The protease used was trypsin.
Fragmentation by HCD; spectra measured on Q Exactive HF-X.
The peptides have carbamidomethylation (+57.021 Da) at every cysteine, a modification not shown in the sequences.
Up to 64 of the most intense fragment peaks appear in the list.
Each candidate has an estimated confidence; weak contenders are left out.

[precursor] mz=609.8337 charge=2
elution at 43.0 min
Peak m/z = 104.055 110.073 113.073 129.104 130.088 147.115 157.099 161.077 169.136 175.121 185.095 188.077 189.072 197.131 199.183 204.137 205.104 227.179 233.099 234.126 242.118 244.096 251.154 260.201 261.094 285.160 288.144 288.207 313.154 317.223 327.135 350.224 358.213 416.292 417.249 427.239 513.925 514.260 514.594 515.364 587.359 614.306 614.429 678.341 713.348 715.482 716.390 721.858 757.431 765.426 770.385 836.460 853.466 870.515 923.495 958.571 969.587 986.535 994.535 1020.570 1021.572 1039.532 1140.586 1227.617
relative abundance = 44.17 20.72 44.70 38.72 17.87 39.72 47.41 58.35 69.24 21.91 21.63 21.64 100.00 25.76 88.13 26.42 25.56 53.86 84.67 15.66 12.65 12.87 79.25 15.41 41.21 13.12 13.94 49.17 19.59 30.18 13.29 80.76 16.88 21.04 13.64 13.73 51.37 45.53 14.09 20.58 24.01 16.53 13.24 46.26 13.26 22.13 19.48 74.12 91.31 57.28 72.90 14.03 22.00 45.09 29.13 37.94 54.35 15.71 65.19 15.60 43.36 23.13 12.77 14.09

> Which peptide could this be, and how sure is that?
{"MENETVVVLGK": 0.99}

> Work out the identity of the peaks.
y1 +K at 147.115 | y2 +G at 204.137 | y3 +L at 317.223 | y4 +V at 416.292 | y5 +V at 515.364 | y6 +V at 614.429 | y7 +T at 715.482 | y9 +NE at 958.571 | b2 +ME at 261.094 | y1-H2O at 129.104 | y1-NH3 at 130.088 | a2 at 233.099 | imm M at 104.055
Probably mixed in: GMVPSGASTGEHEAVELR, charge 3, m/z 609.64; its peaks: y1 at 175.121 | b2 at 189.072 | b3 at 288.144 | y2 at 288.207 | y3 at 417.249 | y5 at 587.359 | y7 at 853.466 | y9 at 1039.532 | y10 at 1140.586 | y11 at 1227.617